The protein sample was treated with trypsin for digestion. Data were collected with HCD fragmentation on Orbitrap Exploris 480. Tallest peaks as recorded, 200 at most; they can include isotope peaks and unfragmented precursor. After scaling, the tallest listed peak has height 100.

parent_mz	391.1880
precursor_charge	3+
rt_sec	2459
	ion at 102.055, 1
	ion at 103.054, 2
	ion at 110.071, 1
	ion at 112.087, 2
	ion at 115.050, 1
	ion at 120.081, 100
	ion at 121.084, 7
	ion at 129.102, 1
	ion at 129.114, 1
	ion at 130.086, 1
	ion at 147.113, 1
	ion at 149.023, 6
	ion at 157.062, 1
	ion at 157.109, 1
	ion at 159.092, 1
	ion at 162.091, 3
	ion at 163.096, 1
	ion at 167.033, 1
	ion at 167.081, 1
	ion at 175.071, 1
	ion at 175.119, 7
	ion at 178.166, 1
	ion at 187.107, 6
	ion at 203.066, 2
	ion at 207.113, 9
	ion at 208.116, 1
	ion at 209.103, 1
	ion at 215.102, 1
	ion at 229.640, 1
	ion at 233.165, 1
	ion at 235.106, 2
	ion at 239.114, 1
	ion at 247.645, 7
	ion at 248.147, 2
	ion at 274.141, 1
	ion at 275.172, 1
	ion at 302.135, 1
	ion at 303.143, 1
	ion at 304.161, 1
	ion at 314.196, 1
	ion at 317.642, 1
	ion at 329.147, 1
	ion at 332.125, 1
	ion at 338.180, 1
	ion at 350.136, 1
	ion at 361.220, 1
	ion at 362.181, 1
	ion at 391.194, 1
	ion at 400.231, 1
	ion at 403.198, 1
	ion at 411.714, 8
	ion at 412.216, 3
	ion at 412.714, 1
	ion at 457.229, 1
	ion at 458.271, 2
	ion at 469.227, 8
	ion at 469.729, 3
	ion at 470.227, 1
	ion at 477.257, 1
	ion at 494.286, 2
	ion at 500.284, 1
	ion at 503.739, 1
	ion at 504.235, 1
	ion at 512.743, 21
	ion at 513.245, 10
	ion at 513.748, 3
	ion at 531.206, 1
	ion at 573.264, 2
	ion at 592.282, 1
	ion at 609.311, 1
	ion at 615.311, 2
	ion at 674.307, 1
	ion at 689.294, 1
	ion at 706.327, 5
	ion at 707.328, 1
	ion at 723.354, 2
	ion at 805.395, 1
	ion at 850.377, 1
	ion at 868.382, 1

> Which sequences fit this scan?
FSDVNDYRR, confident, 99%

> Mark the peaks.
112.09 immonium R-NH3, 120.08 immonium F, 121.08 immonium F iso1, 129.11 immonium R, 157.11 y1-H2O, 175.07 int SD-CO, 175.12 y1, 187.11 int DV-CO, 203.07 int SD, 207.11 a2, 208.12 a2 iso1, 215.10 int DV, 235.11 b2, 247.65 y3^2+, 248.15 y3^2+ iso1, 302.14 int SDV, 314.20 y2-NH3, 329.15 int DVN, 332.13 b3-H2O, 350.14 b3, 362.18 y5^2+, 403.20 y6-NH3^2+, 411.71 y6^2+, 412.22 y6^2+ iso1, 412.71 y6^2+ iso2, 469.23 y7^2+, 469.73 y7^2+ iso1, 470.23 y7^2+ iso2, 477.26 y3-NH3, 494.29 y3, 503.74 y8-H2O^2+, 512.74 y8^2+, 513.25 y8^2+ iso1, 513.75 y8^2+ iso2, 592.28 y4-NH3, 609.31 y4, 706.33 y5-NH3, 707.33 y5-NH3 iso1, 723.35 y5, 805.40 y6-NH3
Looks chimeric with: RTLEDTPSVR, 3+, precursor 391.88. Ions: 361.22 y3, 458.27 y4, 500.28 b4, 615.31 b5